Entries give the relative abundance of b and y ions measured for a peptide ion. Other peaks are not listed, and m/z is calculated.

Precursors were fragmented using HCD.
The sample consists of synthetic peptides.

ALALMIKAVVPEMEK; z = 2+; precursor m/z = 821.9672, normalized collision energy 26
	147.113 Th, 13 = y1
	185.128 Th, 8 = b2
	256.166 Th, 34 = b3
	276.155 Th, 10 = y2
	369.250 Th, 25 = b4
	407.196 Th, 17 = y3
	500.290 Th, 57 = b5
	515.784 Th, 4 = y9++
	536.238 Th, 4 = y4
	572.326 Th, 6 = y10++
	613.374 Th, 33 = b6
	633.291 Th, 100 = y5
	637.846 Th, 12 = y11++
	694.388 Th, 25 = y12++
	729.907 Th, 29 = y13++
	732.360 Th, 33 = y6
	741.469 Th, 6 = b7
	748.914 Th, 4 = b14++
	786.449 Th, 8 = y14++
	812.506 Th, 24 = b8
	831.428 Th, 31 = y7
	902.465 Th, 61 = y8
	911.575 Th, 31 = b9
	1010.643 Th, 54 = b10
	1030.560 Th, 77 = y9
	1143.644 Th, 47 = y10
	1236.738 Th, 11 = b12
	1274.685 Th, 34 = y11
	1367.779 Th, 6 = b13
	1458.806 Th, 4 = y13
	1496.822 Th, 9 = b14

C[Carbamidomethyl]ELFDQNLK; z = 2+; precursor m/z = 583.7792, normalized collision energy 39
	147.113 Th, 25 = y1
	260.197 Th, 17 = y2
	290.081 Th, 100 = b2
	374.240 Th, 27 = y3
	403.165 Th, 26 = b3
	502.298 Th, 21 = y4
	617.325 Th, 35 = y5
	764.394 Th, 38 = y6
	877.478 Th, 24 = y7

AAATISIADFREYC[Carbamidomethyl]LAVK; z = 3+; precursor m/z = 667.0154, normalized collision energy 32
	143.081 Th, 48 = b2
	147.113 Th, 23 = y1
	214.119 Th, 18 = b3
	246.181 Th, 18 = y2
	315.166 Th, 16 = b4
	317.218 Th, 8 = y3
	428.250 Th, 1 = b5
	430.302 Th, 3 = y4
	593.308 Th, 36 = y9++
	650.821 Th, 5 = y10++
	686.340 Th, 17 = y11++
	742.882 Th, 17 = y12++
	753.396 Th, 2 = y6
	786.398 Th, 100 = y13++
	842.940 Th, 41 = y14++
	882.439 Th, 2 = y7
	893.464 Th, 37 = y15++
	928.982 Th, 33 = y16++
	964.501 Th, 3 = y17++
	1185.609 Th, 4 = y9
	1300.635 Th, 2 = y10
	1371.673 Th, 4 = y11
	1484.757 Th, 2 = y12
	1571.789 Th, 2 = y13

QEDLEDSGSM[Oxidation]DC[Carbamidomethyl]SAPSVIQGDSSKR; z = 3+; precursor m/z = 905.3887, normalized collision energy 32
	175.119 Th, 20 = y1
	303.214 Th, 3 = y2
	389.196 Th, 4 = y7++
	390.246 Th, 3 = y3
	445.738 Th, 6 = y8++
	477.278 Th, 26 = y4
	495.272 Th, 4 = y9++
	587.315 Th, 31 = y11++
	592.305 Th, 7 = y5
	622.833 Th, 8 = y12++
	649.326 Th, 36 = y6
	666.349 Th, 3 = y13++
	746.365 Th, 7 = y14++
	777.385 Th, 47 = y7
	803.878 Th, 5 = y15++
	890.469 Th, 43 = y8
	989.537 Th, 10 = y9
	1076.569 Th, 12 = y10
	1173.622 Th, 100 = y11
	1244.659 Th, 14 = y12
	1331.691 Th, 13 = y13
	1491.722 Th, 7 = y14
	1606.749 Th, 5 = y15

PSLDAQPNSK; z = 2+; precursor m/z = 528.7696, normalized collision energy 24
	147.113 Th, 37 = y1
	185.092 Th, 86 = b2
	234.145 Th, 18 = y2
	298.176 Th, 15 = b3
	413.203 Th, 39 = b4
	445.241 Th, 100 = y4
	484.240 Th, 32 = b5
	573.299 Th, 17 = y5
	612.299 Th, 41 = b6
	644.336 Th, 56 = y6
	759.363 Th, 72 = y7
	872.447 Th, 98 = y8
	959.479 Th, 91 = y9

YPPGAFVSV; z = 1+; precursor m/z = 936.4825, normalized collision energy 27
	205.118 Th, 1 = y2
	261.123 Th, 33 = b2
	358.176 Th, 3 = b3
	415.198 Th, 6 = b4
	451.255 Th, 1 = y4
	486.235 Th, 31 = b5
	633.303 Th, 45 = b6
	676.366 Th, 39 = y7
	732.372 Th, 88 = b7
	773.419 Th, 100 = y8
	819.404 Th, 17 = b8

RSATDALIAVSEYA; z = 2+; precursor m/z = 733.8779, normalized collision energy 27
	253.118 Th, 66 = y2
	358.190 Th, 6 = b7++
	382.161 Th, 3 = y3
	414.732 Th, 46 = b8++
	450.251 Th, 100 = b9++
	469.193 Th, 11 = y4
	499.785 Th, 50 = b10++
	531.252 Th, 4 = b5
	543.301 Th, 13 = b11++
	568.261 Th, 4 = y5
	602.289 Th, 6 = b6
	607.822 Th, 3 = b12++
	639.298 Th, 6 = y6
	715.373 Th, 30 = b7
	828.457 Th, 54 = b8
	899.495 Th, 50 = b9
	998.563 Th, 57 = b10
	1085.595 Th, 10 = b11
	1214.638 Th, 54 = b12